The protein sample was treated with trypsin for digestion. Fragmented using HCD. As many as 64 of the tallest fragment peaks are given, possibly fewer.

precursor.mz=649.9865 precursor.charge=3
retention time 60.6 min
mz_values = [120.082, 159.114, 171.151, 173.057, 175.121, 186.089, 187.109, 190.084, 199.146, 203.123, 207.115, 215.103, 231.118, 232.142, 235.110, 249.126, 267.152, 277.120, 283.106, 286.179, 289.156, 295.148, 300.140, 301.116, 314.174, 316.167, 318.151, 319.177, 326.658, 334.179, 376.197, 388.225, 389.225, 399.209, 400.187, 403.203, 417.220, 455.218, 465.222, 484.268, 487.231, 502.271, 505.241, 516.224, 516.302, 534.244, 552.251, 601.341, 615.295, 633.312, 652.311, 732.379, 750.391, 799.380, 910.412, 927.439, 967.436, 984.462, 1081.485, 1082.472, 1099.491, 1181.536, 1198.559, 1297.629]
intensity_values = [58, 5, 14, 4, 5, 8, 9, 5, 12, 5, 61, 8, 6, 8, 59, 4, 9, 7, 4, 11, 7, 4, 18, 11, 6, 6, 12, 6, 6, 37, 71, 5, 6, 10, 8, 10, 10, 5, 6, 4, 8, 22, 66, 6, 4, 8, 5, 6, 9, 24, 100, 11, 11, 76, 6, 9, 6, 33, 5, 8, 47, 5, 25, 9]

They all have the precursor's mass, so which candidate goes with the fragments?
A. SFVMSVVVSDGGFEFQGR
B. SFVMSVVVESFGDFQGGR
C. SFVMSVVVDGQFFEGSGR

C fits best.

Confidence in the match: high
Fragment ions: Imm-F at 120.082, int(SV-28) at 159.114, int(VV-28) at 171.151, int(DG) at 173.057, y1 at 175.121, int(GQ) at 186.089, int(SV) at 187.109, int(VV) at 199.146, int(VM-28) at 203.123, a2 at 207.115, int(VD) at 215.103, int(VM) at 231.118, y2 at 232.142, b2 at 235.110, int(FE-28) at 249.126, int(FF-28) at 267.152, int(FE) at 277.120, int(SVV) at 286.179, int(FF) at 295.148, int(VMS-18) at 300.140, int(DGQ) at 301.116, int(VVD) at 314.174, b3-18 at 316.167, int(VMS) at 318.151, y3 at 319.177, y6^2+ at 326.658, b3 at 334.179, y4 at 376.197, int(VDGQ) at 400.187, int(VMSV) at 417.220, y8-18^2+ at 455.218, b4 at 465.222, y5-18 at 487.231, y5 at 505.241, b5-18 at 534.244, b5 at 552.251, b6-18 at 633.312, y6 at 652.311, b7-18 at 732.379, b7 at 750.391, y7 at 799.380, y8-17 at 910.412, y8 at 927.439, y9-17 at 967.436, y9 at 984.462, y10-18 at 1081.485, y10-17 at 1082.472, y10 at 1099.491, y11-17 at 1181.536, y11 at 1198.559, y12 at 1297.629